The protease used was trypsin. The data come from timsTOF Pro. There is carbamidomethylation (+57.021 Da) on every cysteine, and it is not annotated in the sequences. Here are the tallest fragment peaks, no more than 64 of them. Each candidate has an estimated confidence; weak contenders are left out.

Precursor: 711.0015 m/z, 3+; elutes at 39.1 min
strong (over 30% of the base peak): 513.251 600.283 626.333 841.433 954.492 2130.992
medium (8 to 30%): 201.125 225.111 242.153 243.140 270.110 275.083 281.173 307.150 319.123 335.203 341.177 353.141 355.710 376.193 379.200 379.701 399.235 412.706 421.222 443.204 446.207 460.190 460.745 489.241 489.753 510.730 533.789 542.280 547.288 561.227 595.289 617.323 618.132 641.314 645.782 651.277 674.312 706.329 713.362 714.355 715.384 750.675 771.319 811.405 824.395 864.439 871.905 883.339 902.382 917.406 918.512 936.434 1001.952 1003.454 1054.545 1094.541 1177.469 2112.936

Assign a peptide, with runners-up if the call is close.
KMEGDLNEMEIQLSHSNR
Probability correct: 0.99
Competing matches: none in contention

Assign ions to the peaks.
376.19 = y3, 513.25 = y4, 600.28 = y5, 713.36 = y6, 841.43 = y7, 421.22 = y7 2+, 542.28 = y9 2+, 871.91 = y15 2+, 936.43 = y16 2+, 1001.95 = y17 2+, 446.21 = b4, 561.23 = b5, 674.31 = b6, 917.41 = b8, 1177.47 = b10, 645.78 = b11 2+, 824.40 = y7-NH3, 412.71 = y7-NH3 2+, 771.32 = b7-NH3, 2130.99 = p

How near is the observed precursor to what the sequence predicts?
From the calculated m/z, 711.0017, an error of -0.3 ppm follows.

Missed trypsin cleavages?
Uncut after K1; total 1.

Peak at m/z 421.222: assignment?
m/z 421.222 = y7 2+; the last 7 residues (QLSHSNR), charge 2+.